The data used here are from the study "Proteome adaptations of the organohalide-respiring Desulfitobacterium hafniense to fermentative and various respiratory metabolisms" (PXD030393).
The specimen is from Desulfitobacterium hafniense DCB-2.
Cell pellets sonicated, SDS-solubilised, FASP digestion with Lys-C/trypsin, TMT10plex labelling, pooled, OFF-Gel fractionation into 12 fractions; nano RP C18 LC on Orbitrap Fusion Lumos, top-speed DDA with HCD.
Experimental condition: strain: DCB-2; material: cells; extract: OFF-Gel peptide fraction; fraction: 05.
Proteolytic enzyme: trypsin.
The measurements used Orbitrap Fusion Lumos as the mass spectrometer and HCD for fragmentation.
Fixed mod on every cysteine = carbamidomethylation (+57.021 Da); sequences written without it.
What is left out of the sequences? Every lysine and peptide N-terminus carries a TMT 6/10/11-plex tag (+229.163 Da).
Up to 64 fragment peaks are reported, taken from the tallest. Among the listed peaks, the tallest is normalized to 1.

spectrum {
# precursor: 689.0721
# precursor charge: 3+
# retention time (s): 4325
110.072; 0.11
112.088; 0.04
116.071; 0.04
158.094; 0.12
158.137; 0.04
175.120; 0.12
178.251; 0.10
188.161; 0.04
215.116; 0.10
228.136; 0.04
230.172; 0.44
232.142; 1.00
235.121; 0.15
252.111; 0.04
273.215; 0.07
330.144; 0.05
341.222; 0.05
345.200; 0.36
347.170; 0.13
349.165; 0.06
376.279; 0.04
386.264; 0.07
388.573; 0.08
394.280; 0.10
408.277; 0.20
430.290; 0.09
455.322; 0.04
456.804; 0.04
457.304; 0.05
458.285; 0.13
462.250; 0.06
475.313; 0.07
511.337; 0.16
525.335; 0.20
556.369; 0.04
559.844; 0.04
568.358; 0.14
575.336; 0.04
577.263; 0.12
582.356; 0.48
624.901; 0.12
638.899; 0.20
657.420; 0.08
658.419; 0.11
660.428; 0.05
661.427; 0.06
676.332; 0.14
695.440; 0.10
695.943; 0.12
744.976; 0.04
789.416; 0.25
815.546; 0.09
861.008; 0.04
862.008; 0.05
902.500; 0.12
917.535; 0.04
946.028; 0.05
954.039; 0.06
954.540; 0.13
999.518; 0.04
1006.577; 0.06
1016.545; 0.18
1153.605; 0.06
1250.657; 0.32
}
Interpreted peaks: 175.120 is y1, 232.142 is y2, 347.170 is y3, 577.263 is y5, 676.332 is y6, 789.416 is y7, 902.500 is y8, 1016.545 is y9, 1153.605 is y10, 1250.657 is y11, 861.008 is y13^2, 345.200 is b1, 458.285 is b2, 815.546 is b3, 408.277 is b3^2, 456.804 is b4^2, 525.335 is b5^2, 582.356 is b6^2, 638.899 is b7^2, 695.440 is b8^2, 744.976 is b9^2, 917.535 is b12^2, 158.094 is y1-NH3, 215.116 is y2-NH3, 330.144 is y3-NH3, 999.518 is y9-NH3, 430.290 is a2, 228.136 is NI internal, 235.121 is PH internal, 252.111 is HN internal, 341.222 is NIL internal, 349.165 is PHN internal, 455.322 is KP internal, 462.250 is PHNI internal, 575.336 is PHNIL internal, 110.072 is immonium H, 112.088 is immonium R-NH3, 230.172 is intact tag, 457.304 is b4^2 M+1, 695.943 is b8^2 M+1
Candidate: DIKPHNILVTEDGR (confident)
Modifications: only the fixed ones; Monoisotopic mass: 2064.1733 Da; Precursor error: +10.2 ppm; Bonds covered: 12 of 13; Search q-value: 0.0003; Observed mass: 2064.194 Da